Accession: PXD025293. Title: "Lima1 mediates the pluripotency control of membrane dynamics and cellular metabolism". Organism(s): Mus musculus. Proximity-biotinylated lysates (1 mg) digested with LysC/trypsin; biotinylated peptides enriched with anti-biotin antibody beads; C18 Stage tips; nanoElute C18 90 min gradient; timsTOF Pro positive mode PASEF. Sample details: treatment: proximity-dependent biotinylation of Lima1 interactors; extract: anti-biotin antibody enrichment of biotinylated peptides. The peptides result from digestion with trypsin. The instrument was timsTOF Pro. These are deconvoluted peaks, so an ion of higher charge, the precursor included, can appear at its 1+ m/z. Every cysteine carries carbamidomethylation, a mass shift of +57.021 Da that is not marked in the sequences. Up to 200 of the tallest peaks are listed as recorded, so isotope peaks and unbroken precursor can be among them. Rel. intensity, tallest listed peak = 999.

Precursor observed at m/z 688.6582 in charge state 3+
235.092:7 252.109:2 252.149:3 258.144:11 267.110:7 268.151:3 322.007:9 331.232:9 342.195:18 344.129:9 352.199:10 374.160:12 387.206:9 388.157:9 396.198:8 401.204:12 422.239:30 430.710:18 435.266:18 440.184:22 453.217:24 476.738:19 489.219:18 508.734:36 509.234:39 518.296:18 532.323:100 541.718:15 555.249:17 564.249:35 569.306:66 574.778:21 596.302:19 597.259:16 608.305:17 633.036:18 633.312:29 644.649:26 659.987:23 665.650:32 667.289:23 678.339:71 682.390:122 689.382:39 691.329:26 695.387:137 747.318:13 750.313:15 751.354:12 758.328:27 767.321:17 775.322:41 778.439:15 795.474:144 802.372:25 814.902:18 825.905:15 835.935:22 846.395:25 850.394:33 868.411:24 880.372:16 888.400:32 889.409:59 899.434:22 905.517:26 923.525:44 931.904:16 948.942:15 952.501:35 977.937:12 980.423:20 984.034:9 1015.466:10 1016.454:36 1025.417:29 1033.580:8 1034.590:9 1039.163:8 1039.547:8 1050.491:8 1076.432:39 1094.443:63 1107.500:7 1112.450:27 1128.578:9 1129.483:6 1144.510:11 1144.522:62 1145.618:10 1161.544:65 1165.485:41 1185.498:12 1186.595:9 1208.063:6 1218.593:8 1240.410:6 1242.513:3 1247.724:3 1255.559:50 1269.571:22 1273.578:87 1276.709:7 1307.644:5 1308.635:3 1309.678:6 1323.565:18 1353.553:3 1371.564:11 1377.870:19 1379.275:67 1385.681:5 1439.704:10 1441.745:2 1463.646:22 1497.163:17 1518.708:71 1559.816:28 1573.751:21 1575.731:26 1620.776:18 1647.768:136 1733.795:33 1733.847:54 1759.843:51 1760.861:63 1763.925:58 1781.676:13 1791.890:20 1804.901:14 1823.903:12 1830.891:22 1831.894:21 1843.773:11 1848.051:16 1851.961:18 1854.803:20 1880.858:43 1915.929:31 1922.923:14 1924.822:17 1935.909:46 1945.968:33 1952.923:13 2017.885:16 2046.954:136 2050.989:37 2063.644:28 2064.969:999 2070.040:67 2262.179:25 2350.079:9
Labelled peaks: 435.266 -> y3, 532.323 -> y4, 695.387 -> y5, 952.501 -> y7, 1039.547 -> y8, 1186.595 -> y9, 899.434 -> y14++, 267.110 -> b2, 453.217 -> b4, 750.313 -> b6, 1025.417 -> b8, 1112.450 -> b9, 1094.443 -> b9-H2O, 1165.485 -> b10-H2O
Sequence: EHVSHCQFSAWYPLFR (confidence 0.90)
Formula: C96H130N26O24S; Calculated monoisotopic mass: 2062.9472 Da; Precursor mass error: +2.7 ppm; Matched intensity: 11%; Bonds covered: 9 of 15; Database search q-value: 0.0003; Species: Mus musculus; Neutral mass: 2062.953 Da